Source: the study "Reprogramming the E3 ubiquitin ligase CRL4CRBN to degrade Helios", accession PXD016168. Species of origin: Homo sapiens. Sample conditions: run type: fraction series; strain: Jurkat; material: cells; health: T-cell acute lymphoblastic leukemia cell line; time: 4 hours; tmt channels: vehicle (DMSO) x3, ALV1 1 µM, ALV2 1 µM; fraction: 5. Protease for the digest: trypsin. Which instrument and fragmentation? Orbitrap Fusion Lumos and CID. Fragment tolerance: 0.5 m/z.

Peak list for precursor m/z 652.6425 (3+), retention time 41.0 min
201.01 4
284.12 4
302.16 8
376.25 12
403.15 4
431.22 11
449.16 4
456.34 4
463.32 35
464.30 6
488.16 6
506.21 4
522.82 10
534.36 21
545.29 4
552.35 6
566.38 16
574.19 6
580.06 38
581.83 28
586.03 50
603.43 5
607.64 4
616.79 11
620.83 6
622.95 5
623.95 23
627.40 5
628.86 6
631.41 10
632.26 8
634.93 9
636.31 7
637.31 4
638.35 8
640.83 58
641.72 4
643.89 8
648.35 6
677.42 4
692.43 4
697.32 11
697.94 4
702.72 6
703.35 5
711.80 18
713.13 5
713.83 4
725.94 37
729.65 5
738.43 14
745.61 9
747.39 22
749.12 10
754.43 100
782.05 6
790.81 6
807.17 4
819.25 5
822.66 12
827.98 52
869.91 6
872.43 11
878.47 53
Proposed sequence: AETFGGFDSHQMNASK[+229.1629]
Conf.: high, 99%
Modified residues: a TMT 6/10/11-plex tag on K16; Mass error: +0.5 ppm; Intensity explained: 63%; Bond coverage: 12 of 15; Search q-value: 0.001; Species: Homo sapiens; Measured neutral mass: 1954.906 Da
Interpreted peaks:
376.25: y1
463.32: y2
534.36: y3
648.35: y4
522.82: y7^2+
566.38: y8^2+
623.95: y9^2+
697.32: y10^2+
725.94: y11^2+
754.43: y12^2+
827.98: y13^2+
878.47: y14^2+
586.03: y14^3+
201.01: b2
302.16: b3
449.16: b4
506.21: b5
711.80: b13^2+
747.39: b14^2+
790.81: b15^2+
631.41: y4-NH3
745.61: y12-H2O^2+
284.12: b3-H2O
431.22: b4-H2O
545.29: b6-H2O
738.43: b14-H2O^2+
464.30: y2 M+1